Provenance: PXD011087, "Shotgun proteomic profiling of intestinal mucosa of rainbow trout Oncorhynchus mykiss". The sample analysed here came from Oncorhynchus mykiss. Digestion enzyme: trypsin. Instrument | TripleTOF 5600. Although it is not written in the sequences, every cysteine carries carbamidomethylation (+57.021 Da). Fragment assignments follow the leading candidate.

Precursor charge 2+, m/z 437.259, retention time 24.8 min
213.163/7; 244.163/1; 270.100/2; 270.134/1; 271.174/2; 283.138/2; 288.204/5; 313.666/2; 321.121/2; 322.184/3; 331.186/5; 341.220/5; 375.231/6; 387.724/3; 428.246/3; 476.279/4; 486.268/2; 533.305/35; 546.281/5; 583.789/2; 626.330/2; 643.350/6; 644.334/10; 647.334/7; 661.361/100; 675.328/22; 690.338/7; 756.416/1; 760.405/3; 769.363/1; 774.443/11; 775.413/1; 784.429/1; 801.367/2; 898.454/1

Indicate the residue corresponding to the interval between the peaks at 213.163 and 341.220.
Peak-to-peak difference 128.057; matches glutamine (Q), residue mass 128.059.

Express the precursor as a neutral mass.
872.503 Da; that is (m/z − 1.00728) times 2.

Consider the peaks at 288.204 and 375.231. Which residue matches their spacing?
A gap of 87.027 fits serine (S), residue mass 87.032.

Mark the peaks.
y2 +IR 288.204 | y3 +S 375.231 | y4 +T 476.279 | y5 +G 533.305 | y6 +Q 661.361 | y6++ 331.186 | y7 +I 774.443 | y7++ 387.724 | b2 +VI 213.163 | b3 +Q 341.220 | y2-NH3 271.174 | y6-H2O 643.350 | y6-NH3 644.334 | y6-H2O++ 322.184

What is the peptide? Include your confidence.
VIQGTSIR, probability 0.99

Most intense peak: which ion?
That's y6 at m/z 661.361, in other words the last 6 residues (QGTSIR), charge 1+.

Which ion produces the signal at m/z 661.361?
The peak at m/z 661.361 is the ion y6, which here means the last 6 residues (QGTSIR), charge 1+.

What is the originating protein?
Thyroglobulin type-1 domain-containing protein (GSONMT00016916001, A0A060WW68), residues 244 to 251 (other genes whose proteins hold it: 2).